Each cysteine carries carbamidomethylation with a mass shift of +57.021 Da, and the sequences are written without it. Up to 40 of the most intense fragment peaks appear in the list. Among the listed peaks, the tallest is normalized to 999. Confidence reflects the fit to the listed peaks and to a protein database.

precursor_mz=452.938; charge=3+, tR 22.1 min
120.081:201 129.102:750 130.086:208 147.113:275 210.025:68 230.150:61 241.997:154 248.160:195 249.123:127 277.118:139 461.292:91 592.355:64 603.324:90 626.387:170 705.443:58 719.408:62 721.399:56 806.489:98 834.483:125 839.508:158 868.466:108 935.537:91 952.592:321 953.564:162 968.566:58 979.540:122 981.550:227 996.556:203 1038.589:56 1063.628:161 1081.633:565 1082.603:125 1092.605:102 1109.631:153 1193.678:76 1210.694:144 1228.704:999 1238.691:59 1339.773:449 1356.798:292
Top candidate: KFELGRPPALTK
Confidence in the match: near certain
Modified residues: none
Formula: C63H105N17O16
Monoisotopic mass: 1355.7925 Da
Share of listed intensity explained: 68%
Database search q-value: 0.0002
Protein match: 40S ribosomal protein S8 (ACA1_288920, L8HJ08)
Position in protein: 26-37
Species: Acanthamoeba castellanii
Marked peaks: immonium F 120.08 | y1-H2O 129.10 | y1-NH3 130.09 | y1 147.11 | y2-H2O 230.15 | y2 248.16 | int FE-CO 249.12 | int FE 277.12 | y6 626.39 | y8 839.51 | y9 952.59 | a9 968.57 | b9-NH3 979.54 | b9 996.56 | y10-H2O 1063.63 | y10 1081.63 | b11 1210.69 | y11 1228.70 | precursor 1356.80

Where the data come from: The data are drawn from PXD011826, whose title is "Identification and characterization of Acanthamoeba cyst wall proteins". Source species: Acanthamoeba castellanii str. Neff. The enzyme used for digestion was trypsin.